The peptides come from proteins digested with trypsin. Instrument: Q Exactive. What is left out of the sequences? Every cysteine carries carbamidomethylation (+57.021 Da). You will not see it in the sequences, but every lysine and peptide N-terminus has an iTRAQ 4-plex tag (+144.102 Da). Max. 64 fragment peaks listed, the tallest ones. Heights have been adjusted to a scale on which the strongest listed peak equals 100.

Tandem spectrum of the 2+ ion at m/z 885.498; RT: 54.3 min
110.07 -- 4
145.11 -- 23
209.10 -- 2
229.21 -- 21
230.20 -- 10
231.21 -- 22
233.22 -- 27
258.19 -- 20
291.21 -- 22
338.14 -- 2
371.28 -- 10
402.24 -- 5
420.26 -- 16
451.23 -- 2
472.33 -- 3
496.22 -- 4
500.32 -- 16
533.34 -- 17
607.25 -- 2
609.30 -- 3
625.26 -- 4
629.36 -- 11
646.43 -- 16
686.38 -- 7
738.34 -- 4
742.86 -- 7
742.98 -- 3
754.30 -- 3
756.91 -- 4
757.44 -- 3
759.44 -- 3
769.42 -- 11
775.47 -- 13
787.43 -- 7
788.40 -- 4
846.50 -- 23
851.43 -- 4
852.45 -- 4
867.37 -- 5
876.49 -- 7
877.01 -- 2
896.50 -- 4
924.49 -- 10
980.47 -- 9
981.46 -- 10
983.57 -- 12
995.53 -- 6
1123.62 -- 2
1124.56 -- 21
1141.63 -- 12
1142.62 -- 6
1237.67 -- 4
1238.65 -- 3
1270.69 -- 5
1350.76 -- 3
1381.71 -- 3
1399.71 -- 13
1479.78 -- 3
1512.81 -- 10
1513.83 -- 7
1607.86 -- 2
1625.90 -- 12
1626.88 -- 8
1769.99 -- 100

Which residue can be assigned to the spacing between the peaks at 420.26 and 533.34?
A residue mass of 113.08, that of leucine or isoleucine (L/I), matches the observed gap of 113.08.

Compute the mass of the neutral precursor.
Computed: 1768.981 Da. Method: (m/z − 1.00728) × 2.

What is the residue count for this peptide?
A total of 13 residues.

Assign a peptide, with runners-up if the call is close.
IIEEGTHAELLEK
Confidence in the match: 99%

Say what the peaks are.
110.07: immonium H, 145.11: tag ion, 209.10: internal HA, 230.20: a1, 258.19: b1, 291.21: y1, 338.14: internal HAE, 371.28: b2, 402.24: y2-H2O, 420.26: y2, 451.23: internal HAEL, 472.33: a3, 500.32: b3, 533.34: y3, 629.36: b4, 646.43: y4, 686.38: b5, 756.91: y12 2+, 769.42: b6-H2O, 775.47: y5, 787.43: b6, 846.50: y6, 876.49: precursor-H2O 2+, 896.50: a7, 924.49: b7, 983.57: y7, 995.53: b8, 1123.62: y9-H2O, 1124.56: b9, 1141.63: y9, 1381.71: y11-H2O, 1399.71: y11, 1479.78: b12, 1512.81: y12, 1769.99: precursor

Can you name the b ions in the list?
b1, b2, b3, b4, b5, b6, b7, b8, b9 and b12.

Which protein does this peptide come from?
Uncharacterized ABC transporter ATP-binding protein HI_1051 (ESCNG_140027, A0AB74EN59), residues 594 to 606; the same sequence is also encoded elsewhere (other genes: 3).

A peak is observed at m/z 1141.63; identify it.
m/z 1141.63 is due to y9, that is, the last 9 residues (GTHAELLEK), charge 1+.